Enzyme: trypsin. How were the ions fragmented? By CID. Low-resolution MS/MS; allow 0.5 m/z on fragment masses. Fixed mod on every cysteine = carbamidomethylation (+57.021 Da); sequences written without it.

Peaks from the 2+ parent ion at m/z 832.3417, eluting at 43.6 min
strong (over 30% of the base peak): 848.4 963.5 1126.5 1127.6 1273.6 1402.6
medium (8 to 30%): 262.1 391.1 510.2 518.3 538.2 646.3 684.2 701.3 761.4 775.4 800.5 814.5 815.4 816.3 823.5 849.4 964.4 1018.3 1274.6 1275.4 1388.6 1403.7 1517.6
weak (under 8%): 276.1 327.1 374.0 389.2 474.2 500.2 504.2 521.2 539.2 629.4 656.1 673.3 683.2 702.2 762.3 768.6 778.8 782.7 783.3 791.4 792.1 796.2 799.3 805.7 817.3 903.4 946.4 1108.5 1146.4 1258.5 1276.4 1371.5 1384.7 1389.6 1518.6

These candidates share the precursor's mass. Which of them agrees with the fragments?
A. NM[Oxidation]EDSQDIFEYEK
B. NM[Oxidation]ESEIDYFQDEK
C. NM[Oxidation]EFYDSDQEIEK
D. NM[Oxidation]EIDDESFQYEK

(C)

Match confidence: 99%
Peaks accounted for: 262.1 is b2, 276.1 is y2, 374.0 is b3-NH3, 389.2 is y3, 391.1 is b3, 500.2 is y4-H2O, 510.2 is a4, 518.3 is y4, 521.2 is b4-NH3, 538.2 is b4, 539.2 is b4+i, 629.4 is y5-NH3, 646.3 is y5, 673.3 is a5, 683.2 is b5-H2O, 684.2 is b5-NH3, 701.3 is b5, 702.2 is b5+i, 761.4 is y6, 762.3 is y6+i, 775.4 is y12²⁺, 799.3 is b6-NH3, 816.3 is b6, 817.3 is b6+i, 823.5 is parent-H2O²⁺, 848.4 is y7, 849.4 is y7+i, 903.4 is b7, 946.4 is y8-NH3, 963.5 is y8, 964.4 is y8+i, 1018.3 is b8, 1108.5 is y9-H2O, 1126.5 is y9, 1127.6 is y9+i, 1146.4 is b9, 1258.5 is b10-NH3, 1273.6 is y10, 1274.6 is y10+i, 1371.5 is b11-NH3, 1384.7 is y11-H2O, 1388.6 is b11, 1389.6 is b11+i, 1402.6 is y11, 1403.7 is y11+i, 1517.6 is b12, 1518.6 is b12+i